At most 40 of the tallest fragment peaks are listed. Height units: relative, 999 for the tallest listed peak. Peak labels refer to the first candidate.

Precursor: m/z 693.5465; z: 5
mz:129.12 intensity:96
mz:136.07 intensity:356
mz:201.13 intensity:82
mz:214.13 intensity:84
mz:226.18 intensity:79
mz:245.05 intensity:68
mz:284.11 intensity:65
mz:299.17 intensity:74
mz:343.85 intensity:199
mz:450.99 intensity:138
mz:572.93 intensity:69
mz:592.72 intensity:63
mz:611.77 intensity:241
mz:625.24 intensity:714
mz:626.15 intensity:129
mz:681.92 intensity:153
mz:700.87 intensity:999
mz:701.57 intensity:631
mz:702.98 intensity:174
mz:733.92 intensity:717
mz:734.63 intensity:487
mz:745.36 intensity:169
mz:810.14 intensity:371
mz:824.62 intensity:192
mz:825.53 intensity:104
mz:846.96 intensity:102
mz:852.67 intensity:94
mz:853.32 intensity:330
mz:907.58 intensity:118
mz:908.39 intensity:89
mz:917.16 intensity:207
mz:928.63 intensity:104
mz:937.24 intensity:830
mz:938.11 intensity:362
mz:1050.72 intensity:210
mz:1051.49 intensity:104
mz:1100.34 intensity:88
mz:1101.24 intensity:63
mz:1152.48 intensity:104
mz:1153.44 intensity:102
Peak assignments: immonium Y 136.07 | b3-H2O 284.11 | y5^2 343.85 | y7^2 450.99 | y9^2 572.93 | y15^3 625.24 | y17^3 681.92 | y18^3 700.87 | y11^2 702.98 | y19^3 733.92 | b7 745.36 | y21^3 810.14 | y13^2 824.62 | y15^2 937.24 | y18^2 1050.72 | y19^2 1100.34 | b10 1152.48
Best hit: STLEENAYEDIVGGLPKENPYEDVDLKNRR [probable, 90%]
Mods: none; Chemical formula: C149H235N41O54; Calculated monoisotopic mass: 3462.6903 Da; Backbone bonds with an ion: 12 of 29; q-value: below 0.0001; Protein: DENN domain-containing protein 2B (Dennd2b, Q924W7); Protein positions: 478-507; Measured neutral mass: 3462.696 Da; Residues whose order the peaks leave open: S1-A7, Y8-E9, G14-L15, P16-K17, E18-N19, P20-Y21, E22-D23, V24-D25, L26-R30

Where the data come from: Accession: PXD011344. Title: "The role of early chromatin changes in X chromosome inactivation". The sample is from Mus musculus. The peptides result from digestion with trypsin. Fragmentation: HCD; instrument: Orbitrap Fusion. Fragment tolerance: 0.5 m/z.